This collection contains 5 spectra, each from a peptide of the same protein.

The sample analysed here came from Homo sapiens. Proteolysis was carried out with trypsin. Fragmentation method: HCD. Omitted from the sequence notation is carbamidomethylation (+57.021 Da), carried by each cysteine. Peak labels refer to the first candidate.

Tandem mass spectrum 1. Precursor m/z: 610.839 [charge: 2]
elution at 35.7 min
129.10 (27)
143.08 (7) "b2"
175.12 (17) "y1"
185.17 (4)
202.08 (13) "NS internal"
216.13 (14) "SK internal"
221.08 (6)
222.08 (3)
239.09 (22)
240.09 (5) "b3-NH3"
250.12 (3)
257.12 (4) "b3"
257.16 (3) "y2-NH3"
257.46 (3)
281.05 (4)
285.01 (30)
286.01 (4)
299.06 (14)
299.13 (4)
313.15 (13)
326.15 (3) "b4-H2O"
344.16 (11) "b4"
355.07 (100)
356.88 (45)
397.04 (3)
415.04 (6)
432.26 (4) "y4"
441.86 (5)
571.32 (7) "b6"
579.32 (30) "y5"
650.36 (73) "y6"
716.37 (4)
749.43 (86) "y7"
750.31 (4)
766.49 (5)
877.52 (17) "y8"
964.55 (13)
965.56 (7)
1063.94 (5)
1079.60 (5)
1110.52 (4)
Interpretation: AANSKVAFSAVR
Posterior probability: 0.99

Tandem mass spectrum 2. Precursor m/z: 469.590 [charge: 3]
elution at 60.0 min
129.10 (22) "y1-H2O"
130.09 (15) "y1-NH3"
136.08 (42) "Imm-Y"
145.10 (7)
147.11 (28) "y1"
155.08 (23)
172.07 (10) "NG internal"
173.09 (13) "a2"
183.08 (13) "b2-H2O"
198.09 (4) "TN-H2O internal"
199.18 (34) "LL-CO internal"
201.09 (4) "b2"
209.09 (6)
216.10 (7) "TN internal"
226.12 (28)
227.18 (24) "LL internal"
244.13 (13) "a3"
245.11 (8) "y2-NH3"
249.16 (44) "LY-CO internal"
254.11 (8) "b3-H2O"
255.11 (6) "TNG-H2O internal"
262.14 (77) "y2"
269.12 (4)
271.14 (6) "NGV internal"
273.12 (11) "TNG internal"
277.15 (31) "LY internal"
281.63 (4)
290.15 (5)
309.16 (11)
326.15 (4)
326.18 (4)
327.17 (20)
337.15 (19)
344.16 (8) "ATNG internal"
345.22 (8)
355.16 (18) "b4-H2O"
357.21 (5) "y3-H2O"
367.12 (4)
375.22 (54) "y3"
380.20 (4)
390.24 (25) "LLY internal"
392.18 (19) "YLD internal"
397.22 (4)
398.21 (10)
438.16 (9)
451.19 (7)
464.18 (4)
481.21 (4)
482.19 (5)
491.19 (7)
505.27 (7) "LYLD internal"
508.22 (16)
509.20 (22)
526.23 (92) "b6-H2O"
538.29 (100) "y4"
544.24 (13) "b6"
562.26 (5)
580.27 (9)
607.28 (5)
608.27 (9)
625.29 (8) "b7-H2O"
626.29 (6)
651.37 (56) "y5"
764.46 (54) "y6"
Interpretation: EAATNGVLLYLDK
Posterior probability: 0.99

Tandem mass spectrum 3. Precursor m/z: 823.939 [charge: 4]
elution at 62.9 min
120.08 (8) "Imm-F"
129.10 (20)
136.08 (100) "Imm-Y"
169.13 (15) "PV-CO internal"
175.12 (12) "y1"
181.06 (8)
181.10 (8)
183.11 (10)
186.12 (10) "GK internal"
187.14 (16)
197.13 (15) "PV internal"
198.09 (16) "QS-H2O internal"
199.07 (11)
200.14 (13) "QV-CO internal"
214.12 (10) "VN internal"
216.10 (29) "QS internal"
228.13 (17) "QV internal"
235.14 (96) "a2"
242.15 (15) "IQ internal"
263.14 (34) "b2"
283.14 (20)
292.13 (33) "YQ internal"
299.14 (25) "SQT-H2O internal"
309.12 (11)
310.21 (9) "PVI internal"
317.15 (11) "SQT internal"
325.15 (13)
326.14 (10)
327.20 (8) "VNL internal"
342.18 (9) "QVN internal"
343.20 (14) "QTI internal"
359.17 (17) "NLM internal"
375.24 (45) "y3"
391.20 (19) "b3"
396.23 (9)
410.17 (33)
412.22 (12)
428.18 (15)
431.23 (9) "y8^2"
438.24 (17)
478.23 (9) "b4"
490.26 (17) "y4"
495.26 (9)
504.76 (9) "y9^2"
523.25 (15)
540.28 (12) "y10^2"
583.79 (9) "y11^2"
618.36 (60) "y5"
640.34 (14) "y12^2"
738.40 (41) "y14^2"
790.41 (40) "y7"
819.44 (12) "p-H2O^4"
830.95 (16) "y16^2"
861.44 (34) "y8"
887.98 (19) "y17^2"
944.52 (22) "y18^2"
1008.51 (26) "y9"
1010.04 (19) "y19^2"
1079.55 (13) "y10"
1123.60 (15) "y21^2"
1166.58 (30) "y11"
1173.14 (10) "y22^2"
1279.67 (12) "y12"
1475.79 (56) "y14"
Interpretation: VYQSQTIQVNLMLNGKPVISAFAGDKDVTR
Posterior probability: 0.99

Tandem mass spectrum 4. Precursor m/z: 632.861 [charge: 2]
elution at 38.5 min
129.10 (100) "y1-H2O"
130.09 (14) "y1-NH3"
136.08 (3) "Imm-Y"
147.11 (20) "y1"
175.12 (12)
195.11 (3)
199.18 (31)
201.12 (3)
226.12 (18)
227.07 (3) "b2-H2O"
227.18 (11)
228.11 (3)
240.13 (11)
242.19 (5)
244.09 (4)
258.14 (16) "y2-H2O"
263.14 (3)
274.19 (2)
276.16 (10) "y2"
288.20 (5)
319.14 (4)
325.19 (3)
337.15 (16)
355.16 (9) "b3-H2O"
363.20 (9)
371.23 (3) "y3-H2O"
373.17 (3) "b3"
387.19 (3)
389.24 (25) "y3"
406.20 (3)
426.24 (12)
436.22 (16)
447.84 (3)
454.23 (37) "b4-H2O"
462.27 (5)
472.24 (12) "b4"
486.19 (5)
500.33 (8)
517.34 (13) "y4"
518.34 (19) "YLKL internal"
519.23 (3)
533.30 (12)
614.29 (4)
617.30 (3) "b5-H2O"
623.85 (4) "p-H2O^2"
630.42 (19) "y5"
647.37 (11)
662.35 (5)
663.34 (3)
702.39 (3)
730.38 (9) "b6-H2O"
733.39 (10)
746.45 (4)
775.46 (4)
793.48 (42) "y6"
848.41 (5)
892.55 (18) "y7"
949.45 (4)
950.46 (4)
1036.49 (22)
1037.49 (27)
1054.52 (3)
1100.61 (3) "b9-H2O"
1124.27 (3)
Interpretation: EDKVYLKLEK
Posterior probability: 0.99

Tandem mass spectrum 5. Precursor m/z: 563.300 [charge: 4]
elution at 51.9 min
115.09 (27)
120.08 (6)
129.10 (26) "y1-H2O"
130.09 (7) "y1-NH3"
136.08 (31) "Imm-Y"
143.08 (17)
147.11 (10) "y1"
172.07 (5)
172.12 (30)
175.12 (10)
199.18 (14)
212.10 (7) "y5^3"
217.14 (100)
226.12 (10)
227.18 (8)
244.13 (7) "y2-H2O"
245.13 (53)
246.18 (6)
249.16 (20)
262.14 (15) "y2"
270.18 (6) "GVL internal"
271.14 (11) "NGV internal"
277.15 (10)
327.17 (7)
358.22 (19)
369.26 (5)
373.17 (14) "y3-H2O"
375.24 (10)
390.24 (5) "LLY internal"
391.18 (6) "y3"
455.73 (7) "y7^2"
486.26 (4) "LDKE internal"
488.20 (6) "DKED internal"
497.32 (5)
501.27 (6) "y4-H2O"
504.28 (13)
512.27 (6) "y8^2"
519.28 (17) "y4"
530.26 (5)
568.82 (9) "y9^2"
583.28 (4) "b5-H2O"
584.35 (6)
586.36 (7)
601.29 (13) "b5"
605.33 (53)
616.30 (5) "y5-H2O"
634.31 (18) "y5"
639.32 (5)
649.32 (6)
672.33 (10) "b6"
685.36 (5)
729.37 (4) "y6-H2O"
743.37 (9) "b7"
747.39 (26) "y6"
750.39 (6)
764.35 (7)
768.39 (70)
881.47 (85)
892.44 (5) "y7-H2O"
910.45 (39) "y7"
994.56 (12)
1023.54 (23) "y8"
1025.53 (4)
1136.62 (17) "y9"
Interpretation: DVTREAATNGVLLYLDKEDK
Posterior probability: 0.90

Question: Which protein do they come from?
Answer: Cerebellin-4 (CBLN4, Q9NTU7).

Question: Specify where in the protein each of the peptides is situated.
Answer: AANSKVAFSAVR (66-77), VYQSQTIQVNLMLNGKPVISAFAGDKDVTR (129-158), DVTREAATNGVLLYLDKEDK (155-174), EAATNGVLLYLDK (159-171), EDKVYLKLEK (172-181).

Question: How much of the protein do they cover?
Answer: 65 out of 201 residues (32%).